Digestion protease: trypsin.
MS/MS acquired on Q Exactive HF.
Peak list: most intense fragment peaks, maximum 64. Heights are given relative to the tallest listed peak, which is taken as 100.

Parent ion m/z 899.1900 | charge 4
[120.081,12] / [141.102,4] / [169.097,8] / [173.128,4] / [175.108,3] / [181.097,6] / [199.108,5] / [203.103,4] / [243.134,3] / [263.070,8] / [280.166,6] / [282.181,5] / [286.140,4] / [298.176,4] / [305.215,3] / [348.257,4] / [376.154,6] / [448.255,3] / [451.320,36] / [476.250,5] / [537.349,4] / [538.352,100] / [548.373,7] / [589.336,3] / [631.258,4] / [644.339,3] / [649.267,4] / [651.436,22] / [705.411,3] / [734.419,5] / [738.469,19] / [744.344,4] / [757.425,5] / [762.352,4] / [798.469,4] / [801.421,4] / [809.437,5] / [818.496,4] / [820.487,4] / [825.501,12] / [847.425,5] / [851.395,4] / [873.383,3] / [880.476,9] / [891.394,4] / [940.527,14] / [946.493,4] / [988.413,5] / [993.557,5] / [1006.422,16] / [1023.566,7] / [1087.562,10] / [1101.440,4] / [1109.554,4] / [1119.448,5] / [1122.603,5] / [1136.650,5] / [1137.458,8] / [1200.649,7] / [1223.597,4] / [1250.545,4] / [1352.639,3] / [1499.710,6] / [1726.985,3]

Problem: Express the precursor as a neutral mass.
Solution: It comes to 3592.731 Da, via (m/z − 1.00728) × 4.

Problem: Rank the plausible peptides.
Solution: TTTSEELEDMLESGNPAIFASGIIM(+15.99)DSSISK(+304.21) 0.99

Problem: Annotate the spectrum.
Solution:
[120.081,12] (immonium F) / [141.102,4] (internal-PA-28) / [169.097,8] (internal-PA) / [173.128,4] (unassigned) / [175.108,3] (a2) / [181.097,6] (unassigned) / [199.108,5] (unassigned) / [203.103,4] (b2) / [243.134,3] (internal-EL) / [263.070,8] (internal-M(+15.99)D) / [280.166,6] (unassigned) / [282.181,5] (internal-PAI) / [286.140,4] (b3-18) / [298.176,4] (unassigned) / [305.215,3] (intact tag) / [348.257,4] (unassigned) / [376.154,6] (internal-IM(+15.99)D) / [448.255,3] (unassigned) / [451.320,36] (y1) / [476.250,5] (unassigned) / [537.349,4] (unassigned) / [538.352,100] (y2) / [548.373,7] (unassigned) / [589.336,3] (unassigned) / [631.258,4] (b6-18) / [644.339,3] (unassigned) / [649.267,4] (b6) / [651.436,22] (y3) / [705.411,3] (unassigned) / [734.419,5] (unassigned) / [738.469,19] (y4) / [744.344,4] (b7-18) / [757.425,5] (unassigned) / [762.352,4] (b7) / [798.469,4] (unassigned) / [801.421,4] (unassigned) / [809.437,5] (unassigned) / [818.496,4] (unassigned) / [820.487,4] (unassigned) / [825.501,12] (y5) / [847.425,5] (unassigned) / [851.395,4] (unassigned) / [873.383,3] (b8-18) / [880.476,9] (unassigned) / [891.394,4] (b8) / [940.527,14] (y6) / [946.493,4] (unassigned) / [988.413,5] (b9-18) / [993.557,5] (unassigned) / [1006.422,16] (b9) / [1023.566,7] (y7-64) / [1087.562,10] (y7) / [1101.440,4] (unassigned) / [1109.554,4] (unassigned) / [1119.448,5] (b10-18) / [1122.603,5] (unassigned) / [1136.650,5] (y8-64) / [1137.458,8] (b10) / [1200.649,7] (y8) / [1223.597,4] (unassigned) / [1250.545,4] (b11) / [1352.639,3] (unassigned) / [1499.710,6] (unassigned) / [1726.985,3] (unassigned)